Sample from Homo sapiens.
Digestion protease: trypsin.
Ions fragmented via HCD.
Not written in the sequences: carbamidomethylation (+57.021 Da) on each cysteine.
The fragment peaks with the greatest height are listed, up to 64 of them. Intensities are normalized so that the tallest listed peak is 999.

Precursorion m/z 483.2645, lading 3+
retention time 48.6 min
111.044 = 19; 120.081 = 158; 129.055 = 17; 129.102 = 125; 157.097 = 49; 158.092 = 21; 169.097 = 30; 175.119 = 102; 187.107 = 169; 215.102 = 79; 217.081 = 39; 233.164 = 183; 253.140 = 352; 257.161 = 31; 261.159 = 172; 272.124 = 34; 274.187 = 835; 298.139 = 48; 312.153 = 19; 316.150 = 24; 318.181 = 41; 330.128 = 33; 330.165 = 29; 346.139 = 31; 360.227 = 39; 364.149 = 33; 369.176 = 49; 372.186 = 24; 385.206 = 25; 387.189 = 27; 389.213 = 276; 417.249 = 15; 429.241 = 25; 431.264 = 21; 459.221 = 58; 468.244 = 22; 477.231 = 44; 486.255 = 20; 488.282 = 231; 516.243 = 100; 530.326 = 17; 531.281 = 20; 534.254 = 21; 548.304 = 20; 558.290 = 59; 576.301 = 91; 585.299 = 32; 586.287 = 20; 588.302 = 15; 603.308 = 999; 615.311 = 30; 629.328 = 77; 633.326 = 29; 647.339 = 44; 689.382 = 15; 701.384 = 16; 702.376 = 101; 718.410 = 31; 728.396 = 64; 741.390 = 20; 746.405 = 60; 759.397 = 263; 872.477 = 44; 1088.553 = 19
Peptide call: FLVSELGVDVDVR
How sure: confident
Modified residues: none
Chemical formula: C65H106N16O21
Theoretical neutral mass: 1446.7718 Da
Precursor mass error: -0.1 ppm
Intensity explained: 81%
Organism: Homo sapiens
Stretches of unproven order: F1-L2, S4-E5
Marked peaks: 120.081: immonium F, 129.102: GV-CO internal, 157.097: GV internal, 158.092: y1-NH3, 169.097: VS-H2O internal, 175.119: y1, 187.107: VS internal, 215.102: VD internal, 217.081: SE internal, 233.164: a2, 257.161: y2-NH3, 261.159: b2, 272.124: GVD internal, 274.187: y2, 298.139: VSE-H2O internal, 312.153: SEL-H2O internal, 316.150: VSE internal, 330.128: DVD internal, 330.165: SEL internal, 360.227: b3, 372.186: y3-NH3, 385.206: LGVD internal, 387.189: SELG internal, 389.213: y3, 488.282: y4, 548.304: a5, 558.290: b5-H2O, 576.301: b5, 585.299: y5-H2O, 586.287: y5-NH3, 603.308: y5, 689.382: b6, 702.376: y6, 718.410: a7, 728.396: b7-H2O, 741.390: y7-H2O, 746.405: b7, 759.397: y7, 872.477: y8, 1088.553: y10